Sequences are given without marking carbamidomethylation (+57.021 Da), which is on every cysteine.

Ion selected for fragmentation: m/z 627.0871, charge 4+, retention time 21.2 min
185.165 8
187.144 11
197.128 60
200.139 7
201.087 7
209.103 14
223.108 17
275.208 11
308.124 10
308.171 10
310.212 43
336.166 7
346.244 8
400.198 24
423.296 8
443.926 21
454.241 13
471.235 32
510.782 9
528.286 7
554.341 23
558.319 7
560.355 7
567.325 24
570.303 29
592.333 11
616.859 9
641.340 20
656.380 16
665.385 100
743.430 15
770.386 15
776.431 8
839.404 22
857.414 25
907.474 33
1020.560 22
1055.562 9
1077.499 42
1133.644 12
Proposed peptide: YVHAVAESYGVPVILHTDHAAKK (99%)
Theoretical neutral mass: 2504.3176 Da
Backbone bonds with an ion: 16 of 22
Protein: Fructose-bisphosphate aldolase (fbaA, B6EMW3)
Organism: Aliivibrio salmonicida
Residues the ladder does not order: Y1-H3, H16-D18, H19-A20
Fragment ions:
665.385: y12++
197.128: int VP
310.212: int PVI
1077.499: b10
907.474: y8
471.235: b4
570.303: b5
857.414: b8
567.325: y10++
400.198: b3
554.341: y5
839.404: b8-H2O
1020.560: y9
443.926: y12+++
641.340: b6
656.380: y12-H2O++
770.386: b7
743.430: y14++
209.103: int HA
454.241: y8++
1133.644: y10
275.208: y2
308.171: int VHA
308.124: int SYG
616.859: y11++
510.782: y9++
423.296: int PVIL
346.244: y3
560.355: int PVILH
558.319: y10-H2O++
201.087: int AE
200.139: int AK

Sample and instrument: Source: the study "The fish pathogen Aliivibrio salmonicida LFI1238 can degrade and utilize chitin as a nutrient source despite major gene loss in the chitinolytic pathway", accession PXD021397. Taxonomy: Aliivibrio salmonicida LFI1238. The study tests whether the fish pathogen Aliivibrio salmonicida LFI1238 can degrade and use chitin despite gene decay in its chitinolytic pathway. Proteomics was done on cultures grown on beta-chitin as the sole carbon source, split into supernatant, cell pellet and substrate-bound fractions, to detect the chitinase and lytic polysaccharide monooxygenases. The sample: strain: LFI1238; medium: minimal medium with 1% beta-chitin as sole carbon source; time: mid-exponential phase. The digesting enzyme was trypsin. The peptide ions were fragmented by HCD; the mass spectrometer was Q Exactive.